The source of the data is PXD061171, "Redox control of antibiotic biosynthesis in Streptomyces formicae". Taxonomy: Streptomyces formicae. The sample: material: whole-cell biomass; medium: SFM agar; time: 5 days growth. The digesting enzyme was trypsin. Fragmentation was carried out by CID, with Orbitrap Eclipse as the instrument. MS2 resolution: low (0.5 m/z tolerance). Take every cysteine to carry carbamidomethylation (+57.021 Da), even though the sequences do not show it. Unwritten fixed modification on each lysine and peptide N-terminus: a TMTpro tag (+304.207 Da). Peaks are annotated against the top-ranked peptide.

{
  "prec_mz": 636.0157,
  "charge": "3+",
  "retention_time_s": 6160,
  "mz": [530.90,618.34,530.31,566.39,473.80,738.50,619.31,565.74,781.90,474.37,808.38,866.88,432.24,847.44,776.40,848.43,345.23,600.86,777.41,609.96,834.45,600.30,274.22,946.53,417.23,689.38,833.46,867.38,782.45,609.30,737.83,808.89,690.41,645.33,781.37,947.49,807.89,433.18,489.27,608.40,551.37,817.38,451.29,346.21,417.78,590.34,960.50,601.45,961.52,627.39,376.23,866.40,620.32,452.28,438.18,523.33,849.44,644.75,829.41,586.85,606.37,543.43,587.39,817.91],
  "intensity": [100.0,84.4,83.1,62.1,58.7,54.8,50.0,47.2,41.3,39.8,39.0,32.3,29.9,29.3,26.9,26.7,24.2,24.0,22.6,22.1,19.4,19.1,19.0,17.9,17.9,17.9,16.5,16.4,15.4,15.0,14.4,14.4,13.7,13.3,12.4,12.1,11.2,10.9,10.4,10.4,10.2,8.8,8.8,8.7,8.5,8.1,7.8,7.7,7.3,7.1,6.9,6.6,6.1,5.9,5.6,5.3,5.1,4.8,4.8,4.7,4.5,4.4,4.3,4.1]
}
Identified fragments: {"y2": 274.22, "y3": 345.23, "y4": 432.24, "y4 13C": 433.18, "b6^2+": 473.80, "b7^2+": 530.31, "b8^2+": 565.74, "b3": 590.34, "y5-18 or b9-18^2+": 600.30, "b9^2+": 609.30, "y5": 618.34, "b10^2+": 645.33, "y6": 689.38, "b11^2+": 737.83, "y7": 776.40, "b12^2+": 781.90, "b13-18^2+": 807.89, "y8-18": 829.41, "b5": 833.46, "y8": 847.44, "b14^2+": 866.88, "b6": 946.53, "b6 13C": 947.49, "y9": 960.50}
Possible identities: {"GEVQDLIASAWSAVR": "very high"}
PTMs: only the fixed ones | Theoretical neutral mass: 1905.0281 Da | Precursor mass error: -1.5 ppm | Share of listed intensity explained: 48% | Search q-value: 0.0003 | Protein's organism: Streptomyces formicae | Measured neutral mass: 1905.025 Da